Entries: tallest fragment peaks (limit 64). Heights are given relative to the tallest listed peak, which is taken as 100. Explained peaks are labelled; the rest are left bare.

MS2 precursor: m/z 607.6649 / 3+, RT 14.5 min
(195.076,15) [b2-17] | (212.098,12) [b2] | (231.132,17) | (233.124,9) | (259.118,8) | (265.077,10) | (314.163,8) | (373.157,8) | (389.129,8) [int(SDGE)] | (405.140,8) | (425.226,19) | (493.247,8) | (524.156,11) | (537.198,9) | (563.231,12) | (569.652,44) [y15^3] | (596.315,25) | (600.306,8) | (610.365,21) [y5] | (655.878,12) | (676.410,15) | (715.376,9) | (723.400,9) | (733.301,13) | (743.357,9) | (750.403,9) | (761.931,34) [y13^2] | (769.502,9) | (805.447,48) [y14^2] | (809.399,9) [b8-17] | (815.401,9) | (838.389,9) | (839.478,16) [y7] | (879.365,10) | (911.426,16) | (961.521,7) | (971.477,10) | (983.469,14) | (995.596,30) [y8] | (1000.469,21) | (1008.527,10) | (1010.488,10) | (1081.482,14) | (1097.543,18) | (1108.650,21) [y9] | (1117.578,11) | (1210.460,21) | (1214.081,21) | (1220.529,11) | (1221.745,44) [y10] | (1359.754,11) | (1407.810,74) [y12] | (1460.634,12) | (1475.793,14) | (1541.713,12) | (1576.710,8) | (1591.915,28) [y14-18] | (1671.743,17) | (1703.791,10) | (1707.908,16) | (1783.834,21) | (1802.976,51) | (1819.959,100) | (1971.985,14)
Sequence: NPSDGELIRTQPQRLP (confidence 0.99)
Modifications: none
Chemical formula: C77H129N25O26
Calculated mass: 1819.9541 Da
Mass error: +10.3 ppm
Bonds covered: 9 of 15
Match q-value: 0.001
Protein match: MyoD family inhibitor domain-containing protein (MDFIC, Q9P1T7)
Neutral mass: 1819.973 Da
Stretches of unproven order: G5-E6, T10-Q11, P12-P16

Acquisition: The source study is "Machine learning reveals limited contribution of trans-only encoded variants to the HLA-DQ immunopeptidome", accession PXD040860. The biological source of the sample is Homo sapiens. Experimental condition: run type: fraction series; strain: IHW09093; material: HLA-homozygous B lymphoblastoid cells; medium: RPMI with 15% fetal bovine serum and sodium pyruvate; extract: HLA-DQ-bound peptides (SPVL3 antibody affinity eluate); fraction: RP-HPLC fraction 20. Enzyme field: none; sample not digested. Which instrument? TripleTOF 5600.